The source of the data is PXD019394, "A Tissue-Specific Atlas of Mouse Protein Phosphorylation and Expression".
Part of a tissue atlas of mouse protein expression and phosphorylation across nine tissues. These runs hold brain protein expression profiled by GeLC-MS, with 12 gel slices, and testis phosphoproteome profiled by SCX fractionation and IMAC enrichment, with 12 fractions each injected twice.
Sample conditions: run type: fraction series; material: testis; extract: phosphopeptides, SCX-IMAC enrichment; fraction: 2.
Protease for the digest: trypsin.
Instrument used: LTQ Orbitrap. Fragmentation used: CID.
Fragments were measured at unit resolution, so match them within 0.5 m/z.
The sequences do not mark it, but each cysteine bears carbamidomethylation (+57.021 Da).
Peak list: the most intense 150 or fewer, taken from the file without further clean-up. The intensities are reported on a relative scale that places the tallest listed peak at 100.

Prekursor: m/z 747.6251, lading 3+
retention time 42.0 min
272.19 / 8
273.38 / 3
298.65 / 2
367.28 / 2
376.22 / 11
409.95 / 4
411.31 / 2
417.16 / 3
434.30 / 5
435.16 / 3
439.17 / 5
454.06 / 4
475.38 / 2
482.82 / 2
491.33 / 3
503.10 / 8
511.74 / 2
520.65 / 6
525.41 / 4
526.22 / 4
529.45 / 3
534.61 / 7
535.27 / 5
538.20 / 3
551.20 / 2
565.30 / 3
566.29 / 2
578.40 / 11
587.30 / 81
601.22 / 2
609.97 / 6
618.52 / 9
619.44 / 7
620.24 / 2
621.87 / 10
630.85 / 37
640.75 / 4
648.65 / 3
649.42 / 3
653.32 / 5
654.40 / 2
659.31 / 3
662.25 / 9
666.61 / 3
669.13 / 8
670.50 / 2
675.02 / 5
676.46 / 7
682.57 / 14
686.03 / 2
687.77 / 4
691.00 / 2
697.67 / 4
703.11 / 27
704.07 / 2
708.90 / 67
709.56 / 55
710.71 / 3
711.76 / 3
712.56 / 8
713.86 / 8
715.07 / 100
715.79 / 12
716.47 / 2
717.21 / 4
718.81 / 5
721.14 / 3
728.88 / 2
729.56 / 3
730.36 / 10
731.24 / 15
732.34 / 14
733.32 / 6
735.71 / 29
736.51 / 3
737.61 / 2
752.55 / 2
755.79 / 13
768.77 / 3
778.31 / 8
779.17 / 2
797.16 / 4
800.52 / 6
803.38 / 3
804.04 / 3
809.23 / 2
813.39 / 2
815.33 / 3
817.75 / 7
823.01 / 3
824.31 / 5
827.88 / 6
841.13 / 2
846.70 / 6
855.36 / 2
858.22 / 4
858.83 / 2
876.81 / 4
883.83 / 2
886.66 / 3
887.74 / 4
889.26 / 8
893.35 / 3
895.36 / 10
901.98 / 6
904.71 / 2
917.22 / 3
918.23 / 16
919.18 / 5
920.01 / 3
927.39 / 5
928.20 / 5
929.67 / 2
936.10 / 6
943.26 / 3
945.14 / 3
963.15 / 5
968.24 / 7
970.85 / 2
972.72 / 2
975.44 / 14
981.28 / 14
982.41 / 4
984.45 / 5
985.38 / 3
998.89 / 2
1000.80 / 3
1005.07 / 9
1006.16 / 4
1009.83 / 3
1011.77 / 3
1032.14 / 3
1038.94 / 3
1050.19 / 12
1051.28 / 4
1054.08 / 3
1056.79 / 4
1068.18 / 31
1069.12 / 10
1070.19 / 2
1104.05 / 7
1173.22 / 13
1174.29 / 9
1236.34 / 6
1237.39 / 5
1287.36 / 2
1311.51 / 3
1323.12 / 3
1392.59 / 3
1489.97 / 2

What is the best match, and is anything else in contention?
CICPSLSYSPASS(ph)PQSS(ph)PR (0.85); else none of these (0.15)

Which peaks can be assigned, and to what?
y2 at 272.19; y6++ at 376.22; a4 or y8++ at 503.10; y10++ at 587.30; b11++ at 618.52; y11++ at 630.85; b12++ at 662.25; y12++ at 712.56; precursor-H3PO4+++ at 715.07; b6 at 731.24; y13++ at 755.79; y16-H2O++ at 895.36; y7 at 918.23; y7 iso1 at 919.18; y17-H2O++ at 975.44; b8 at 981.28; b8 iso1 at 982.41; b9 at 1068.18; b9 iso1 at 1069.12; y10 at 1173.22; y10 iso1 at 1174.29; b11 at 1236.34; b11 iso1 at 1237.39

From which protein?
Calcium/calmodulin-dependent protein kinase kinase 2 (Camkk2, Q8C078), residues 121 to 139.

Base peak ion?
m/z 715.07: precursor-H3PO4+++, the whole peptide after loss of phosphoric acid.